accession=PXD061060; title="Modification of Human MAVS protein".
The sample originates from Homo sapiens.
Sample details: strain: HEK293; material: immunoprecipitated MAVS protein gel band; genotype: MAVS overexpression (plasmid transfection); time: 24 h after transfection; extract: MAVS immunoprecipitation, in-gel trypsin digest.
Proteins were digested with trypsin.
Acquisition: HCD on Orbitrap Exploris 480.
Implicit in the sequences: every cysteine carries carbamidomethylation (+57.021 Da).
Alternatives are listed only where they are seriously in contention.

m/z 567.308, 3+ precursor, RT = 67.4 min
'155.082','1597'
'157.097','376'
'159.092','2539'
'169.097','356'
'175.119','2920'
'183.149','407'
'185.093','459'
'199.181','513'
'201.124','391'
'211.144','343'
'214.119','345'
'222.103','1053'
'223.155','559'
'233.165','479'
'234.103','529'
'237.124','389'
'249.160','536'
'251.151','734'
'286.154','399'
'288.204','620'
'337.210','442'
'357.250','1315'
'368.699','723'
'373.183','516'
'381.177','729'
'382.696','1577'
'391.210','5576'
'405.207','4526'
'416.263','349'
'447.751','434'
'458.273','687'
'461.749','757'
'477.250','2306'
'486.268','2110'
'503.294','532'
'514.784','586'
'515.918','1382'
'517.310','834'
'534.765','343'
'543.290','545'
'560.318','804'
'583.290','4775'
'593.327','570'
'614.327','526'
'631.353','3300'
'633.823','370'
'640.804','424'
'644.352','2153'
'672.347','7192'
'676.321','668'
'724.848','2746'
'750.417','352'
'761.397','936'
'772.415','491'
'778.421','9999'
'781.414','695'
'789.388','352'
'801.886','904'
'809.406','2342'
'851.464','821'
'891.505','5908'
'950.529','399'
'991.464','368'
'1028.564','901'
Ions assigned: y1 = 175.119, y3 = 416.263, y4 = 517.310, y5 = 631.353, y6 = 778.421, y7 = 891.505, y8 = 1028.564, y8^2+ = 514.784, b3 = 373.183, b4 = 486.268, b5 = 672.347, b6 = 809.406, b6^2+ = 405.207, b7^2+ = 461.749, y2-NH3 = 286.154, y5-NH3 = 614.327, y6-NH3 = 761.397, b10-H2O^2+ = 633.823, a4 = 458.273, a5 = 644.352, a6 = 781.414, internal-HL-CO = 223.155, internal-HL = 251.151, imm. W = 159.092
Candidate peptides:
1. RDTLWHLFNTLQR | 99%
Elemental formula: C77H118N24O20
Monoisotopic mass: 1698.8954 Da
Share of listed intensity explained: 58%
Backbone bonds with an ion: 9 of 12
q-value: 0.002
Protein match: Mitochondrial antiviral-signaling protein (MAVS, Q7Z434)
Organism: Homo sapiens
Neutral mass: 1698.902 Da
Residues the ladder does not order: R1-T3, L11-Q12